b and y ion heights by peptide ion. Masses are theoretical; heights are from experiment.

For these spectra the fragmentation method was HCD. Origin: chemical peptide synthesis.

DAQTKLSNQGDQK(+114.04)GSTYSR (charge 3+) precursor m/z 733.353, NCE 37
175.119:10 (y1)
187.071:13 (b2)
262.151:9 (y2)
315.130:10 (b3)
416.178:7 (b4)
425.214:12 (y3)
456.730:2 (y7^2)
526.262:15 (y4)
578.273:2 (y9^2)
613.294:21 (y5)
657.357:8 (b6)
670.315:100 (y6)
912.453:25 (y7)
1040.512:11 (y8)
1155.539:6 (y9)
1158.539:5 (b11)
1212.560:14 (y10)

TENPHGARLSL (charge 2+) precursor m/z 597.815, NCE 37
110.071:12 (H immonium)
132.102:4 (y1)
219.134:4 (y2)
231.098:50 (b2)
345.140:11 (b3)
377.222:75 (y7^2)
425.748:31 (y8^2)
432.210:4 (b8^2)
442.193:1 (b4)
482.770:2 (y9^2)
488.319:3 (y4)
488.752:1 (b9^2)
532.268:2 (b10^2)
547.291:2 (y10^2)
559.356:8 (y5)
579.252:2 (b5)
616.378:100 (y6)
636.274:1 (b6)
753.437:44 (y7)
850.489:80 (y8)
863.412:1 (b8)
964.532:19 (y9)
1093.575:1 (y10)

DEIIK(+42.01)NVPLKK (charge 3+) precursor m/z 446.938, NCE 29
147.113:27 (y1)
243.176:10 (y4^2)
245.077:81 (b2)
275.208:25 (y2)
358.161:18 (b3)
388.292:4 (y3)
434.784:59 (y7^2)
471.245:3 (b4)
485.345:100 (y4)
491.326:98 (y8^2)
547.868:53 (y9^2)
584.413:13 (y5)
641.350:4 (b5)
698.456:46 (y6)
868.561:56 (y7)
981.646:8 (y8)

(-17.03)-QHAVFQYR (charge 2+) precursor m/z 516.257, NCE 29
175.119:12 (y1)
249.098:70 (b2)
320.135:75 (b3)
338.182:13 (y2)
392.211:5 (y6^2)
419.204:43 (b4)
460.741:4 (y7^2)
466.241:25 (y3)
566.272:6 (b5)
613.309:100 (y4)
694.331:4 (b6)
712.378:42 (y5)
783.415:50 (y6)

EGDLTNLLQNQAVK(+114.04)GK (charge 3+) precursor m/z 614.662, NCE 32
147.113:27 (y1)
187.071:11 (b2)
204.134:43 (y2)
302.098:16 (b3)
446.272:82 (y3)
545.341:69 (y4)
550.315:16 (y9^2)
616.378:100 (y5)
630.273:20 (b6)
743.357:22 (b7)
744.436:31 (y6)
858.479:82 (y7)
986.538:39 (y8)
1099.622:22 (y9)

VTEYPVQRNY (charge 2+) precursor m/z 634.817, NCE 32
182.081:4 (y1)
201.123:11 (b2)
330.166:9 (b3)
388.706:14 (y6^2)
452.225:4 (y3)
470.238:6 (y7^2)
580.284:8 (y4)
679.352:7 (y5)
776.405:100 (y6)
939.468:28 (y7)
1068.511:22 (y8)
1169.559:6 (y9)

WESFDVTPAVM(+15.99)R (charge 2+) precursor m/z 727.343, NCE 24
175.119:5 (y1)
316.129:77 (b2)
322.154:9 (y2)
345.684:1 (y6^2)
403.161:25 (b3)
421.223:5 (y3)
492.260:3 (y4)
550.230:6 (b4)
569.782:3 (y10^2)
589.313:96 (y5)
634.303:2 (y11^2)
665.257:15 (b5)
690.360:100 (y6)
764.325:12 (b6)
789.429:38 (y7)
865.373:11 (b7)
904.456:47 (y8)
1033.463:1 (b9)
1051.524:27 (y9)
1132.531:2 (b10)
1138.556:98 (y10)
1267.599:11 (y11)

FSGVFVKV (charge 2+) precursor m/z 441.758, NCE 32
118.086:6 (y1)
235.108:30 (b2)
246.181:100 (y2)
292.129:10 (b3)
345.250:29 (y3)
391.198:50 (b4)
492.318:32 (y4)
538.266:3 (b5)
591.386:5 (y5)
648.408:37 (y6)
735.440:52 (y7)

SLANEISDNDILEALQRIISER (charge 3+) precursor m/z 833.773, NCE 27
175.119:3 (y1)
201.123:21 (b2)
272.160:7 (b3)
386.203:3 (b4)
515.246:11 (b5)
543.325:4 (y9^2)
607.846:2 (y10^2)
628.330:3 (b6)
664.388:4 (y11^2)
720.930:8 (y12^2)
778.444:4 (y13^2)
835.465:14 (y14^2)
892.979:17 (y15^2)
936.495:100 (y16^2)
993.037:56 (y17^2)
998.521:1 (b18^2)
1057.558:19 (y18^2)
1114.579:24 (y19^2)
1150.098:21 (y20^2)

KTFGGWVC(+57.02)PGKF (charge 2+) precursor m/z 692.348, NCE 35
166.086:12 (y1)
230.150:16 (b2)
294.181:41 (y2)
351.203:22 (y3)
377.218:3 (b3)
448.255:100 (y4)
491.261:6 (b5)
608.286:41 (y5)
677.341:16 (b6)
776.409:25 (b7)
893.434:3 (y7)
936.440:22 (b8)
950.455:3 (y8)
1007.477:12 (y9)
1090.514:9 (b10)
1154.545:16 (y10)
1255.593:9 (y11)

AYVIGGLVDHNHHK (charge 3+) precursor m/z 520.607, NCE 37
147.113:11 (y1)
235.108:100 (b2)
284.172:26 (y2)
334.176:19 (b3)
336.670:5 (y5^2)
394.183:5 (y6^2)
421.231:11 (y3)
443.718:10 (y7^2)
500.260:5 (y8^2)
528.770:12 (y9^2)
535.274:12 (y4)
557.281:52 (y10^2)
613.823:29 (y11^2)
663.357:9 (y12^2)
672.332:26 (y5)
787.359:29 (y6)
886.428:18 (y7)
999.512:3 (y8)
1056.533:4 (y9)
1113.555:26 (y10)
1226.639:1 (y11)

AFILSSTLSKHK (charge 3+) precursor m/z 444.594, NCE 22
147.113:1 (y1)
219.113:26 (b2)
284.172:2 (y2)
332.197:6 (b3)
400.735:2 (y7^2)
444.251:22 (y8^2)
499.299:2 (y4)
500.793:49 (y9^2)
557.335:100 (y10^2)
630.869:9 (y11^2)
800.462:1 (y7)
887.495:5 (y8)

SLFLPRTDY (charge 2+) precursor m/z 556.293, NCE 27
182.081:4 (y1)
201.123:28 (b2)
326.158:4 (y5^2)
348.192:41 (b3)
456.235:2 (y7^2)
461.276:4 (b4)
554.257:1 (y4)
651.310:100 (y5)
764.394:35 (y6)
911.462:78 (y7)
930.504:2 (b8)

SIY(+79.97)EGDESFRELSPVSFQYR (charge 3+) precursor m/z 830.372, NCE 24
201.123:15 (b2)
444.153:14 (b3)
448.735:15 (y7^2)
573.196:6 (b4)
613.309:2 (y4)
697.269:14 (b11^2)
700.341:5 (y5)
753.811:11 (b12^2)
764.899:3 (y12^2)
797.327:14 (b13^2)
808.415:5 (y13^2)
872.936:6 (y14^2)
896.462:27 (y7)
930.450:3 (y15^2)
958.961:25 (y16^2)
983.495:15 (y8)
1023.482:25 (y17^2)
1144.997:100 (y18^2)